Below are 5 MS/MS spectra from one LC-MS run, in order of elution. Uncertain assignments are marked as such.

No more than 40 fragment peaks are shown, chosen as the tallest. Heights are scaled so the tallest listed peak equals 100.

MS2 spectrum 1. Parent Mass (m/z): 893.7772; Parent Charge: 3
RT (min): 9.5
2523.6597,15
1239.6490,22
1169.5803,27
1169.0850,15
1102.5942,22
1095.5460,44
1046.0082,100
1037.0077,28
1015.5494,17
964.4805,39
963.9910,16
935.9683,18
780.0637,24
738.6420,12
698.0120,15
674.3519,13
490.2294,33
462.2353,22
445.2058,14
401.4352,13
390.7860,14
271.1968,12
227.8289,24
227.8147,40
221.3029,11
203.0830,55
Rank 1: VGADFVYGGTKTEN(+0.98)HSGGDKLEAVAR
How sure: fairly confident, 90%
Modified residues: deamidation on N14
Precursor mass error: +6.0 ppm
Annotation: [(1015.55, "y_10"), (1102.59, "y_11 +S"), (1239.65, "y_12 +H"), (935.97, "y_18^2"), (964.48, "y_19^2 +G"), (1046.01, "y_20^2 +Y"), (1169.09, "y_22^2 +FV"), (490.23, "b_5"), (1095.55, "b_11"), (1037.01, "y_20-H2O^2"), (462.24, "a_5"), (1169.58, "y_22^2 M+1")]

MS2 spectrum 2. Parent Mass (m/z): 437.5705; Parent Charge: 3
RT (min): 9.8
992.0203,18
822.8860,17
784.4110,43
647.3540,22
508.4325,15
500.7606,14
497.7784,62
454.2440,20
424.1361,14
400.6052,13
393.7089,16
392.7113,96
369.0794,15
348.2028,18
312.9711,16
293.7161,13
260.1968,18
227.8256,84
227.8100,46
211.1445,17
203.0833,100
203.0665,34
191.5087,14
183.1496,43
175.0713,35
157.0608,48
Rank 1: SDIPLHANAMLK at M+1
How sure: fairly confident, 90%
Modified residues: none
Annotation: [(260.20, "y_2 +LK"), (647.35, "y_6"), (784.41, "y_7 +H"), (392.71, "y_7^2"), (497.78, "y_9^2 +PL"), (203.07, "b_2 +SD"), (175.07, "a_2"), (348.20, "internal PLH")]

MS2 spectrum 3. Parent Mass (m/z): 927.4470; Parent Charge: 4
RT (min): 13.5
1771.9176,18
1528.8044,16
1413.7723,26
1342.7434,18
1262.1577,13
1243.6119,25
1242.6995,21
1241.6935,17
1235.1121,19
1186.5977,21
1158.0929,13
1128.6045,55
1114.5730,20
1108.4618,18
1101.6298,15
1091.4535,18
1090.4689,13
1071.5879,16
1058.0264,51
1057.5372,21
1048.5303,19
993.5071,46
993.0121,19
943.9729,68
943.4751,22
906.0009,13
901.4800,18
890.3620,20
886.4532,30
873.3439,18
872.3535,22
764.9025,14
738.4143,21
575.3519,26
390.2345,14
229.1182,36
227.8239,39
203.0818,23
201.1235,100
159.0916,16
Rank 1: DLGNGNGNFFALNGSIEVN(+0.98)GWDATLGGLYYGKKDK at M+1
How sure: leaning, 75%
Could also be: DLGN(+0.98)GNGNFFALNGSIEVNGWDATLGGLYYGKKDK at M+1 - doubtful, 5%; DLGNGN(+0.98)GNFFALNGSIEVNGWDATLGGLYYGKKDK at M+1 - doubtful, 5%
Annotation, assuming the first: [(390.23, "y_3 +KDK"), (575.35, "y_5 +GK"), (738.41, "y_6 +Y"), (901.48, "y_7 +Y"), (1071.59, "y_9 +GL"), (1128.60, "y_10 +G"), (1241.69, "y_11 +L"), (1342.74, "y_12 +T"), (1413.77, "y_13 +A"), (1528.80, "y_14 +D"), (764.90, "y_14^2"), (1771.92, "y_16 +GW"), (886.45, "y_16^2"), (943.97, "y_17^2 +N(+0.98)"), (993.51, "y_18^2 +V"), (1058.03, "y_19^2 +E"), (1114.57, "y_20^2 +I"), (1158.09, "y_21^2 +S"), (1186.60, "y_22^2 +G"), (1243.61, "y_23^2 +N"), (229.12, "b_2 +DL"), (1235.11, "y_23-NH3^2"), (872.35, "b_9-NH3"), (1090.47, "b_11-NH3"), (201.12, "a_2"), (159.09, "imm W"), (1242.70, "y_11 M+1")]

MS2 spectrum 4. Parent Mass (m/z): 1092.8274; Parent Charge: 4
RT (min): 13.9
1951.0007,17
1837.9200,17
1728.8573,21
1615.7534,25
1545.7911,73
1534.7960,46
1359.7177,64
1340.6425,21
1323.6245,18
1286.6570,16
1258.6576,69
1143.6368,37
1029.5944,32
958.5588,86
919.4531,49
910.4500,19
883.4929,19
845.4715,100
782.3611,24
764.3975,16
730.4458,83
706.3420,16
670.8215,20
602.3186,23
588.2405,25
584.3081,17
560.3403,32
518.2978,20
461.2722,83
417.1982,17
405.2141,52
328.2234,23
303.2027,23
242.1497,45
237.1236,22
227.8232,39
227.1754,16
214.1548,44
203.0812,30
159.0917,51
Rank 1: QLYLTYTDENVATSVILGKQQLNTIWTDNAIDGLVGTGIK at M+2
How sure: tentative, 45%
Annotation: [(242.15, "b_2 +QL"), (405.21, "b_3 +Y"), (518.30, "b_4 +L"), (1340.64, "b_11"), (602.32, "b_5-NH3"), (764.40, "b_6-H2O"), (1323.62, "b_11-NH3"), (214.15, "a_2"), (159.09, "imm W")]

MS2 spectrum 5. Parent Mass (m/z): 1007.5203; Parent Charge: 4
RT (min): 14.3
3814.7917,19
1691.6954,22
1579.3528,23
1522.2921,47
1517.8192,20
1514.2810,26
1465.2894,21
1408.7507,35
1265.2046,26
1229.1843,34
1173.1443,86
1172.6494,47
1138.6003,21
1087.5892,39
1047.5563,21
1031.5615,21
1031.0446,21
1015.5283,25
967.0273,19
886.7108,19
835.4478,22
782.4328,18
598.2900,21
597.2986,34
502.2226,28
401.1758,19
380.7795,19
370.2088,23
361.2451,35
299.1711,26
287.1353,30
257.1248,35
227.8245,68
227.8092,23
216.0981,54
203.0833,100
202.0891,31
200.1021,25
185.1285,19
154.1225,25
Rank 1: SQANTLGQAINN(+0.98)GNDALGILQTADKAMDEQLKILDTIK
How sure: leaning, 65%
Could also be: SQANTLGQAIN(+0.98)NGNDALGILQTADKAMDEQLKILDTIK - doubtful, 10%; SQANTLGQAINNGN(+0.98)DALGILQTADKAMDEQLKILDTIK - doubtful, 10%
Annotation, assuming the first: [(361.25, "y_3 +TIK"), (1517.82, "y_13"), (967.03, "y_17^2"), (1031.04, "y_18^2 +Q"), (1087.59, "y_19^2 +L"), (1172.65, "y_21^2 +GI"), (1229.18, "y_22^2 +L"), (1465.29, "y_27^2"), (1522.29, "y_28^2 +N"), (216.10, "b_2 +SQ"), (287.14, "b_3 +A"), (401.18, "b_4 +N"), (502.22, "b_5 +T"), (597.30, "b_6-H2O"), (598.29, "b_6-NH3"), (257.12, "internal GQA"), (299.17, "internal LGQ"), (370.21, "internal LGQA"), (1173.14, "y_21^2 M+1")]

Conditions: The sample was obtained from Campylobacter jejuni. Sample details: material: bacterial colonies isolated from retail chicken meat; medium: selective agar, microaerobic, 37 °C; extract: whole-cell lysate, in-gel trypsin digest. Protein digestion was performed with trypsin. The peptides were measured on Orbitrap Exploris 240.